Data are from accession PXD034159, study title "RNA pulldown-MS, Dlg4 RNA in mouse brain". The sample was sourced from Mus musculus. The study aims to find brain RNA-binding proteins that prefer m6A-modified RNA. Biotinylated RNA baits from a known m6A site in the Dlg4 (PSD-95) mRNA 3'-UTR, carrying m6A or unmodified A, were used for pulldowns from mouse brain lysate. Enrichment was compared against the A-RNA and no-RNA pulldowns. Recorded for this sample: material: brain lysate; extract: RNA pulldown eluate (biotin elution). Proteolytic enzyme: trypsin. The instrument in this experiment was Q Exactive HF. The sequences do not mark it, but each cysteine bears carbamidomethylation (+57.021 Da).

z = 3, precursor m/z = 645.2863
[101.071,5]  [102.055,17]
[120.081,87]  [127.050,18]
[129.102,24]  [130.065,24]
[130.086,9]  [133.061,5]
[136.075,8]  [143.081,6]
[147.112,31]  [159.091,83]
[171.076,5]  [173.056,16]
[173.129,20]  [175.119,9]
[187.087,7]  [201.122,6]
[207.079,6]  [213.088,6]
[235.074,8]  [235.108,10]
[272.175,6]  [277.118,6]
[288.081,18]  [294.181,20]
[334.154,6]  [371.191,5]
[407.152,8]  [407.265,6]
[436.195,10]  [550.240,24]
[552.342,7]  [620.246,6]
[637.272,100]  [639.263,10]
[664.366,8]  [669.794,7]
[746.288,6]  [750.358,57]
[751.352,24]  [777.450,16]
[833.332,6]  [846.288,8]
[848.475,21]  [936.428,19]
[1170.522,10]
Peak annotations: 102.055 (immonium E) | 120.081 (immonium F) | 159.091 (immonium W) | 173.056 (b2) | 173.129 (internal TV-CO) | 175.119 (y1) | 201.122 (internal TV) | 235.108 (internal SF) | 277.118 (internal FE) | 288.081 (b3) | 334.154 (internal FW) | 436.195 (y3) | 550.240 (y4) | 620.246 (y5-NH3) | 637.272 (y5) | 746.288 (b7-H2O) | 750.358 (y6) | 833.332 (b8-H2O) | 936.428 (y7) | 1170.522 (y9)
Leading candidate: GDDFETVSFWLSNTCR (confidence 99%)
Modifications: only the fixed ones; Elemental formula: C84H120N22O29S; Monoisotopic mass: 1932.8312 Da; Bond coverage: 9 of 15; Stretches of unproven order: G1-D2, F4-V7, S8-F9, T14-C15